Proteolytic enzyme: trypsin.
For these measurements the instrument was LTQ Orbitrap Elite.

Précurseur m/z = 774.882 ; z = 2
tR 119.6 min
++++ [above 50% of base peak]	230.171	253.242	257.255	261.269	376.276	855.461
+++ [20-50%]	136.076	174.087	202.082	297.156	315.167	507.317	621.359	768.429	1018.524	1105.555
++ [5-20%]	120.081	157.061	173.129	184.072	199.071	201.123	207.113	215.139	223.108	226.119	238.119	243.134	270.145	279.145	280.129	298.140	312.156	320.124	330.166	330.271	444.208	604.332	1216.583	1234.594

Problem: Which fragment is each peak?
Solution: 120.081 = imm. F, 136.076 = imm. Y, 173.129 = internal SL-CO, 174.087 = a2+, 184.072 = b2-H2O+, 201.123 = internal SL, 202.082 = b2+, 215.139 = internal LE-CO, 230.171 = tag ion, 243.134 = internal LE, 297.156 = b3-H2O+, 298.140 = b3-NH3+, 312.156 = internal SLE-H2O, 315.167 = b3+, 330.166 = internal SLE, 376.276 = y1+, 444.208 = b4+, 507.317 = y2+, 604.332 = y3-NH3+, 621.359 = y3+, 768.429 = y4+, 855.461 = y5+, 1018.524 = y6+, 1105.555 = y7+, 1216.583 = y8-H2O+, 1234.594 = y8+

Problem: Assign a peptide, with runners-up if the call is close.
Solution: NSLESYSFNMK(tmt)
Conf.: 0.99

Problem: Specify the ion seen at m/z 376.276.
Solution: The signal at m/z 376.276 is annotated y1+: the last residue (K), charge 1+.

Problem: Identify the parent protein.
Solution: Endoglucanase (MGAL_10B084085, A0A8B6CM62), residues 962 to 972 (shared; other genes: 3).

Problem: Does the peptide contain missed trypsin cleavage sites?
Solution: None.